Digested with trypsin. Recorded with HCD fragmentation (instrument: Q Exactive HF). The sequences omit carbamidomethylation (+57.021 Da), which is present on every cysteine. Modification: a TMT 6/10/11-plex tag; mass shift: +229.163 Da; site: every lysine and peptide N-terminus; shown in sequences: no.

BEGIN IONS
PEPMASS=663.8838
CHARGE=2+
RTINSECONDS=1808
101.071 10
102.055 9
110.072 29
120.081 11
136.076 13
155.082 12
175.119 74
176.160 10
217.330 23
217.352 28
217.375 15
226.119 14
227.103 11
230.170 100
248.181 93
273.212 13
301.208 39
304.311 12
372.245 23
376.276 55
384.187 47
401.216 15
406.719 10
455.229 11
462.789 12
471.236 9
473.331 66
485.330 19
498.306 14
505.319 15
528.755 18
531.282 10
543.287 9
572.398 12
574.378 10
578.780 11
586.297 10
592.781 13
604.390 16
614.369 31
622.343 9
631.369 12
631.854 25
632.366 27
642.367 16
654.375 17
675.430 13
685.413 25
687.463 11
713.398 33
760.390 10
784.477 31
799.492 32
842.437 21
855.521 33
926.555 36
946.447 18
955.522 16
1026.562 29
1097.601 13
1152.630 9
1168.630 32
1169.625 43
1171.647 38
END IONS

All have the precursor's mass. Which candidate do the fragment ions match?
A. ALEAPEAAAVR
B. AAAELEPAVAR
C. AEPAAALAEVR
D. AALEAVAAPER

Result: D, AALEAVAAPER. Matched b and y ions per candidate: 6 for A, 8 for B, 4 for C and 16 for D.

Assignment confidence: near certain
Fragment annotation: {"175.12": "y1", "401.22": "y3", "543.29": "y5", "642.37": "y6", "713.40": "y7", "842.44": "y8", "955.52": "y9", "1026.56": "y10", "301.21": "b1", "372.25": "b2", "485.33": "b3", "614.37": "b4", "685.41": "b5", "784.48": "b6", "855.52": "b7", "926.56": "b8", "384.19": "y3-NH3", "455.23": "y4-NH3", "273.21": "a1", "102.06": "imm(E)", "230.17": "cleaved tag"}